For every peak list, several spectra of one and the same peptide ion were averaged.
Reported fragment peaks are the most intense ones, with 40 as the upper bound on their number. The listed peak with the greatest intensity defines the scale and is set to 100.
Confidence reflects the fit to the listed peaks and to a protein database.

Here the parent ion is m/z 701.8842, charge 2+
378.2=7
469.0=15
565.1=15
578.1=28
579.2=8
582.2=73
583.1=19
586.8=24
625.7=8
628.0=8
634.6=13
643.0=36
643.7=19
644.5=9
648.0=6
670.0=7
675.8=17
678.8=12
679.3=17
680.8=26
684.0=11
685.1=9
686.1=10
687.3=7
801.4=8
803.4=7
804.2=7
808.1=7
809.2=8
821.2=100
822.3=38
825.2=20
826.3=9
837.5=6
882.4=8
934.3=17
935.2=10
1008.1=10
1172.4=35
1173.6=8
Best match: INQLLNESLM(ox)LV
Probability: 90%
Other contenders: n/a
Molecular formula: C61H107N15O20S | Monoisotopic mass: 1401.7538 Da | Cleavages seen: 5 of 11 | From protein: Fumarate hydratase class II (fumC, P05042) | Protein positions: 398-409 | Order not fixed by the main ion series: I1-L4, N6-E7, S8-L9, L11-V12
Annotation: y3+ 378.2 | b4+ 469.0 | b5-NH3+ 565.1 | y5+ 578.1 | y5+ 13C 579.2 | b5+ 582.2 | b5+ 13C 583.1 | y7-NH3+ 804.2 | b7-NH3+ 808.1 | y7+ 821.2 | y7+ 13C 822.3 | b7+ 825.2 | b7+ 13C 826.3 | y8+ 934.3 | y8+ 13C 935.2 | b10+ 1172.4 | b10+ 13C 1173.6

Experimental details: The sample derives from Escherichia coli. The fragmentation method was CID. The fragment scans are low resolution (about ±0.5 m/z).